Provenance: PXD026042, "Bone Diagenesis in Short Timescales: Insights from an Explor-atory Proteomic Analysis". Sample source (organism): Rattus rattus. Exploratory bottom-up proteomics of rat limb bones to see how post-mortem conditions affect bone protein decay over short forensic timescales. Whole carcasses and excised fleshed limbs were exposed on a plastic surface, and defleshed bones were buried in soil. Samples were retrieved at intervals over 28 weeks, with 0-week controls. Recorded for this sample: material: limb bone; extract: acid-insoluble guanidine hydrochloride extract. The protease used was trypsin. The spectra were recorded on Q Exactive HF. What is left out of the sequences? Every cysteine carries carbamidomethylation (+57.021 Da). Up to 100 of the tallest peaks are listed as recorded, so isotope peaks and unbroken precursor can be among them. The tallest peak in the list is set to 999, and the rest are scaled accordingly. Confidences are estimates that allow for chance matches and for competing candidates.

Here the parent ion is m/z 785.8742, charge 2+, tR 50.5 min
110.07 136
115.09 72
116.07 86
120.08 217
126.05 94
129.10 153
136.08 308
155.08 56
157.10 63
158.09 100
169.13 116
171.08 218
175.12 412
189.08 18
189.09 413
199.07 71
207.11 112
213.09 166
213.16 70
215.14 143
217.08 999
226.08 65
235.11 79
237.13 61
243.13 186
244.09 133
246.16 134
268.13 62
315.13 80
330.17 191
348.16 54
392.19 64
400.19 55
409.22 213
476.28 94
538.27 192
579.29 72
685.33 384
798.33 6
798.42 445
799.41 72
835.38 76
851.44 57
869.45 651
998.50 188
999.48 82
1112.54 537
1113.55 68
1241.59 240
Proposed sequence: SELENEALFEYAR (near certain, 99%)
Modifications: none
Formula: C69H103N17O25
Explained intensity: 79%
Observed mass: 1569.734 Da
Stretches of unproven order: S1-E2
Ion assignments: y1 (175.12); y2 (246.16); y3 (409.22); y4 (538.27); y5 (685.33); y6 (798.42); y7 (869.45); y8 (998.50); y9 (1112.54); y10 (1241.59); b2 (217.08); b3 (330.17); y1-NH3 (158.09); y3-NH3 (392.19); y7-H2O (851.44); b2-H2O (199.07); a2 (189.09); int. YA-CO (207.11); int. EL-CO (215.14); int. EN-H2O (226.08); int. YA (235.11); int. EL (243.13); int. EN (244.09); int. NEA (315.13); imm. F (120.08); imm. Y (136.08); y6 isotope (799.41); y9 isotope (1113.55)